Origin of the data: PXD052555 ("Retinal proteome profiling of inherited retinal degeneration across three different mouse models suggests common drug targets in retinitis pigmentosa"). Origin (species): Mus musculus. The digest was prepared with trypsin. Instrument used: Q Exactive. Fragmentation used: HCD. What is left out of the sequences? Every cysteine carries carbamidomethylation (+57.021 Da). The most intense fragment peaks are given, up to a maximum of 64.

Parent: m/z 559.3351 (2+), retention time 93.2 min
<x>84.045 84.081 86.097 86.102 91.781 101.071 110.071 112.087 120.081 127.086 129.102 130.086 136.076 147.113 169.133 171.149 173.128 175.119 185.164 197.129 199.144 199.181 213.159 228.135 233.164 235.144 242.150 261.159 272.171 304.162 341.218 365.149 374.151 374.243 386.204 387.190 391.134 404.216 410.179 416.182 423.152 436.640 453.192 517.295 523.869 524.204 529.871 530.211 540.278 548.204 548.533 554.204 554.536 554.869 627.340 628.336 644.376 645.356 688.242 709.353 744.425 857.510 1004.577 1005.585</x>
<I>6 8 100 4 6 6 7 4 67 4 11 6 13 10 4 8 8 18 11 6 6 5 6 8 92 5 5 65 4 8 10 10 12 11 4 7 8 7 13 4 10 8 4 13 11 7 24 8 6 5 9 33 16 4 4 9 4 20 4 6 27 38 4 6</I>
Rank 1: LFLVQLQEK (99%)
Monoisotopic mass: 1116.6543 Da
Precursor error: +1.2 ppm
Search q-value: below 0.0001
Observed mass: 1116.656 Da
Order not shown by the fragments: Q7-E8
Peak labels: 84.045 [Imm-E-H2O], 84.081 [Imm-K-NH3], 86.097 [Imm-L/I], 101.071 [Imm-Q], 120.081 [Imm-F], 129.102 [y(1)-H2O], 130.086 [y(1)-NH3], 147.113 [y(1)], 185.164 [int(LV-CO)], 213.159 [int(LV)], 228.135 [int(VQ)], 233.164 [a(2)], 242.150 [int(QL)], 261.159 [b(2)], 341.218 [int(LVQ)], 374.243 [b(3)], 386.204 [y(3)-H2O], 387.190 [y(3)-NH3], 404.216 [y(3)], 517.295 [y(4)], 627.340 [y(5)-H2O], 628.336 [y(5)-NH3], 645.356 [y(5)], 744.425 [y(6)], 857.510 [y(7)], 1004.577 [y(8)]